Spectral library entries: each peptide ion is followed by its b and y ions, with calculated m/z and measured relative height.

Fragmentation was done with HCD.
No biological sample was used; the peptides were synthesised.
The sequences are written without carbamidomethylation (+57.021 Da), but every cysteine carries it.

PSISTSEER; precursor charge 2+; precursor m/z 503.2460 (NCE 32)
BEGIN PEAKS
175.119 10.30 (y1)
185.092 47.92 (b2)
298.176 10.50 (b3)
304.162 12.45 (y2)
385.208 5.39 (b4)
433.204 3.95 (y3)
520.236 12.41 (y4)
621.284 26.29 (y5)
708.316 100.00 (y6)
821.400 54.25 (y7)
908.432 75.00 (y8)
END PEAKS

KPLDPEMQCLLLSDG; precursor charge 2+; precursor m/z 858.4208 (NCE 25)
BEGIN PEAKS
191.066 11.34 (y2)
226.155 2.05 (b2)
278.098 29.52 (y3)
339.239 6.96 (b3)
391.182 39.72 (y4)
454.266 22.66 (b4)
504.266 13.98 (y5)
550.249 13.33 (b9++)
606.791 50.49 (b10++)
617.350 3.10 (y6)
663.333 100.00 (b11++)
680.361 5.71 (b6)
719.875 71.29 (b12++)
763.391 34.16 (b13++)
777.381 3.79 (y7)
811.402 10.89 (b7)
820.905 18.27 (b14++)
905.440 1.84 (y8)
939.460 10.85 (b8)
1099.491 8.36 (b9)
1212.575 23.39 (b10)
1262.576 4.14 (y11)
1325.659 33.52 (b11)
1438.743 6.08 (b12)
END PEAKS

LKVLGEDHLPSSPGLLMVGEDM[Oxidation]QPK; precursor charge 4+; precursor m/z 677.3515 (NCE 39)
BEGIN PEAKS
147.113 34.89 (y1)
242.186 32.20 (b2)
244.166 86.28 (y2)
341.255 26.76 (b3)
372.224 12.76 (y3)
446.748 5.66 (b8++)
454.339 8.77 (b4)
460.213 4.46 (y8++)
503.290 5.35 (b9++)
519.260 25.12 (y4)
595.332 7.82 (b11++)
634.286 23.71 (y5)
638.848 15.66 (b12++)
651.325 10.61 (y18+++)
715.886 88.96 (b14++)
763.329 12.84 (y6)
772.428 52.44 (b15++)
820.351 100.00 (y7)
828.970 12.95 (b16++)
892.489 13.01 (b8)
919.419 34.64 (y8)
1005.573 27.51 (b9)
1050.459 10.84 (y9)
1276.690 9.48 (b12)
END PEAKS

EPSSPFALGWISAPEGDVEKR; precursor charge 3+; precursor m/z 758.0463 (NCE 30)
BEGIN PEAKS
175.119 25.66 (y1)
227.103 59.62 (b2)
303.214 16.83 (y2)
432.257 8.12 (y3)
465.238 51.71 (y8++)
500.757 7.01 (y9++)
531.325 12.94 (y4)
544.273 7.66 (y10++)
600.815 5.99 (y11++)
703.373 19.93 (y6)
716.325 13.21 (b7)
814.426 5.34 (y15++)
829.409 14.07 (b8)
832.416 13.87 (y7)
886.430 31.84 (b9)
929.469 100.00 (y8)
1000.506 21.42 (y9)
1023.518 29.32 (y19++)
1072.510 8.90 (b10)
1087.538 57.32 (y10)
1200.622 19.20 (y11)
1386.701 7.32 (y12)
1443.723 10.96 (y13)
END PEAKS

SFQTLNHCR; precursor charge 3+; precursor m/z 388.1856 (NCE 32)
BEGIN PEAKS
168.078 6.60 (y2++)
175.119 57.71 (y1)
235.108 17.58 (b2)
236.608 21.68 (y3++)
293.629 30.40 (y4++)
335.150 60.06 (y2)
350.171 11.30 (y5++)
400.695 16.44 (y6++)
472.209 70.12 (y3)
538.259 5.78 (y8++)
586.251 100.00 (y4)
699.336 63.92 (y5)
800.383 28.66 (y6)
END PEAKS